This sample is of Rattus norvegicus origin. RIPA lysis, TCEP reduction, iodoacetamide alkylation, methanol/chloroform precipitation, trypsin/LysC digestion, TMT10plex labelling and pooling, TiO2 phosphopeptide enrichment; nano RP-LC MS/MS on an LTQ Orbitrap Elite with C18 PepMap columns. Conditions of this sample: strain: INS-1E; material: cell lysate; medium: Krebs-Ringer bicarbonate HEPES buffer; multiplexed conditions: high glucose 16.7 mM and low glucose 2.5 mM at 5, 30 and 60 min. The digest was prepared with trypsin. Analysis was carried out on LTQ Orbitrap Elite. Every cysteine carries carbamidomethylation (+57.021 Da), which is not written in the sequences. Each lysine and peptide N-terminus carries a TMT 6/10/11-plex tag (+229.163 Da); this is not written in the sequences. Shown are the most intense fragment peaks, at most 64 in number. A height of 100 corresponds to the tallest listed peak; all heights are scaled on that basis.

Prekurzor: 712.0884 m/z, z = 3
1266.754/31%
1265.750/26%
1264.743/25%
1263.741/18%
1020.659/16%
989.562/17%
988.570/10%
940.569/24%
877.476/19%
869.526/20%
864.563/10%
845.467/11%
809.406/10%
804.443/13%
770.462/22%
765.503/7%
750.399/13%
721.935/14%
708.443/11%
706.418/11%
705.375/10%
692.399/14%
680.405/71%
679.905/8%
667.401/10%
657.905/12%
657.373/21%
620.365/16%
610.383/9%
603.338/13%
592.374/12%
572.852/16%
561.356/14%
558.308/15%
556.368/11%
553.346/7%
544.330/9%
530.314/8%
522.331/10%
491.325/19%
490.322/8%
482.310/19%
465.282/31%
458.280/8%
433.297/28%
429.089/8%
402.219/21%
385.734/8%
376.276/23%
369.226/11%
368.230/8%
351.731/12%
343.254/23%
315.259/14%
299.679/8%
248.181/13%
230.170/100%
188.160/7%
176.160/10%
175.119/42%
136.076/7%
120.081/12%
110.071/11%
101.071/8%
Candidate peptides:
  LDKDLTIGQMQGK, 0.99
Modifications: only the fixed ones
Elemental formula: C85[13C]12H167N20[15N]3O27S
Calculated monoisotopic mass: 2133.2436 Da
Mass error: -0.1 ppm
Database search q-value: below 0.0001
From protein: Protein phosphatase methylesterase 1 (Ppme1, Q4FZT2)
Location: 326-338
Order taken from the database: K3-L5
Assigned peaks: 101.071 (immonium Q) | 230.170 (intact tag) | 315.259 (a1+) | 343.254 (b1+) | 376.276 (y1+) | 402.219 (y5-NH3++) | 433.297 (y2+) | 458.280 (b2+) | 522.331 (b5++) | 544.330 (y3-NH3+) | 561.356 (y3+) | 572.852 (b6++) | 657.905 (b8++) | 692.399 (y4+) | 706.418 (precursor-NH3+++) | 721.935 (b9++) | 877.476 (y6+)